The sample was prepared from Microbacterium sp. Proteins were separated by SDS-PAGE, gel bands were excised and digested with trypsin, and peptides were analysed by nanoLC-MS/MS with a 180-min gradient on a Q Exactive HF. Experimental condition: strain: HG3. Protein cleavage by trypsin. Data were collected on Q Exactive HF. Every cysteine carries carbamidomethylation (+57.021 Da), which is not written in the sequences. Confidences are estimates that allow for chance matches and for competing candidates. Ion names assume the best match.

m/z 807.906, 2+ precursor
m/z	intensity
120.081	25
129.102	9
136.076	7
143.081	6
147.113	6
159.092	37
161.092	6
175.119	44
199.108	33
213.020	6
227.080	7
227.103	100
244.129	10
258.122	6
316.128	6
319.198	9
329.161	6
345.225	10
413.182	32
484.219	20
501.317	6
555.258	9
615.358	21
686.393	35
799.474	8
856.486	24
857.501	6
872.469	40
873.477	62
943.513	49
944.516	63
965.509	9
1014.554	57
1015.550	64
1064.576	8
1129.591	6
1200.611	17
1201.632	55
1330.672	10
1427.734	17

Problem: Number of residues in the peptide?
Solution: Peptide length = 15 residues.

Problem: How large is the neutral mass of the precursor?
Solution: 1613.797 Da = 2 × (m/z − 1.00728).

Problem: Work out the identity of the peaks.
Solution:
175.12,y_1
345.23,y_3
501.32,y_5
615.36,y_6
686.39,y_7
872.47,y_8
943.51,y_9
1014.55,y_10
1200.61,y_11
161.09,a_2
329.16,int. WAA
413.18,int. PEW
484.22,int. PEWA
555.26,int. PEWAA
159.09,Imm-W
1015.55,y_10 M+1

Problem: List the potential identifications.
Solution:
1. TSPEWAAWANGVAVR 0.99

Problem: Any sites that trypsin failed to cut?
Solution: The peptide contains none.

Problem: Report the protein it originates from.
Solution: 2-methylcitrate dehydratase (MTE01_30210, A0A4Y3QNQ6, Microbacterium testaceum), residues 94 to 108 (not unique: other genes encoding it, 4).

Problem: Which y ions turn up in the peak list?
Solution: y1, y3, y5, y6, y7, y8, y9, y10 and y11.

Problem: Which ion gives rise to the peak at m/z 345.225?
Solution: The peak at m/z 345.225 is the ion y_3, which here means the last 3 residues (AVR), charge 1+.